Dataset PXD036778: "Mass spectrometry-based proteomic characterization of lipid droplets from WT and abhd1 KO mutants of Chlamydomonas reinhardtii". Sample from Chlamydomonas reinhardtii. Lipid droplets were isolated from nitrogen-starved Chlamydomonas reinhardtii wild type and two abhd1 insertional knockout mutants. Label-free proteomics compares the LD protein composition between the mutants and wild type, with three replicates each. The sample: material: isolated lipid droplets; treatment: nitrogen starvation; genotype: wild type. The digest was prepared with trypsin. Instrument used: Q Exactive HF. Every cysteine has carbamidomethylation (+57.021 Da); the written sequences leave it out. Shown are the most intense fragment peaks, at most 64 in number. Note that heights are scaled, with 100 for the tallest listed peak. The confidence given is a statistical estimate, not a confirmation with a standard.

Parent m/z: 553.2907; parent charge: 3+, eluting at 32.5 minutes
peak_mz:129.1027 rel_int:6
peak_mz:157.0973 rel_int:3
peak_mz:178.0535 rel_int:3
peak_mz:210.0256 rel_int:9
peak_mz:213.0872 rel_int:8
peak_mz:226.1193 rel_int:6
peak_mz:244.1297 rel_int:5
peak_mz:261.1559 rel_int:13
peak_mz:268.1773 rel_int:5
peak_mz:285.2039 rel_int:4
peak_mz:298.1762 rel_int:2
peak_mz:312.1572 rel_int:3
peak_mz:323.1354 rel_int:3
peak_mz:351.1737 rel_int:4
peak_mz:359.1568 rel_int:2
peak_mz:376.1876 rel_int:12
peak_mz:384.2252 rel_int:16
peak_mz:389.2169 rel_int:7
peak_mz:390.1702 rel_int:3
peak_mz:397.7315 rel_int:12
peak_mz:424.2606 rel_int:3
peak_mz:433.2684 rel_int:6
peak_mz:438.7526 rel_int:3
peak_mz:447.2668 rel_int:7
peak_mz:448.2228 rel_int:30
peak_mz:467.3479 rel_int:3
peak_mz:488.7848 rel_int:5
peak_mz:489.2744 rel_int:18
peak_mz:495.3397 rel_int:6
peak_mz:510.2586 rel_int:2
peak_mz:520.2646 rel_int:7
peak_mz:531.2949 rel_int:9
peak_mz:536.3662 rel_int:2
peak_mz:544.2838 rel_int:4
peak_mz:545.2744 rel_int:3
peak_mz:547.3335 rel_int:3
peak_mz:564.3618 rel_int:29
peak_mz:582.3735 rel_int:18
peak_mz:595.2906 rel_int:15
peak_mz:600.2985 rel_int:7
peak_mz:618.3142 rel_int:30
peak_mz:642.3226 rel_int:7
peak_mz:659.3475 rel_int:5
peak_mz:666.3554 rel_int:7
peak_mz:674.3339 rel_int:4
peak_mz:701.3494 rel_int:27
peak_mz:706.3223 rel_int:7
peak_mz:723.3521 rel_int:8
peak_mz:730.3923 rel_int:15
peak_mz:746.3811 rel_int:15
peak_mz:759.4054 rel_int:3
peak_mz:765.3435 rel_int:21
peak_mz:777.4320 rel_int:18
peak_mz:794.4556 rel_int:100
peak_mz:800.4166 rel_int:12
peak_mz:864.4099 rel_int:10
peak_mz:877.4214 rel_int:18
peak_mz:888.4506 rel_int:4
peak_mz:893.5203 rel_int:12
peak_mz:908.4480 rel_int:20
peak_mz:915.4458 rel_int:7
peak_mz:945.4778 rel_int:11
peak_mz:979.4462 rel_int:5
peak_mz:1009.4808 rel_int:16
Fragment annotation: 129.1027 y(1)-H2O, 213.0872 internal-PD, 244.1297 y(2)-NH3, 261.1559 y(2), 268.1773 b(2)-NH3, 285.2039 b(2), 298.1762 internal-PLS, 312.1572 internal-PDV, 359.1568 y(3)-NH3, 376.1876 y(3), 389.2169 b(7)-NH3^2, 390.1702 internal-M[+15.9949]EI, 397.7315 b(7)^2, 438.7526 b(8)-NH3^2, 447.2668 b(8)^2, 467.3479 a(4), 489.2744 y(4), 495.3397 b(4), 510.2586 internal-PLSPD, 564.3618 b(5)-H2O, 582.3735 b(5), 600.2985 y(5)-H2O, 618.3142 y(5), 701.3494 y(6)-CH4SO, 765.3435 y(6), 777.4320 b(7)-NH3, 794.4556 b(7), 800.4166 y(7)-CH4SO, 864.4099 y(7), 893.5203 b(8), 915.4458 y(8)-CH4SO, 979.4462 y(8)
Match: KRPLSPDVM[+15.9949]EIDNK [99%]
Modifications: oxidation on M9
Monoisotopic mass: 1656.8505 Da
Error: -0.1 ppm
Backbone bonds with an ion: 10 of 13
Species: Chlamydomonas reinhardtii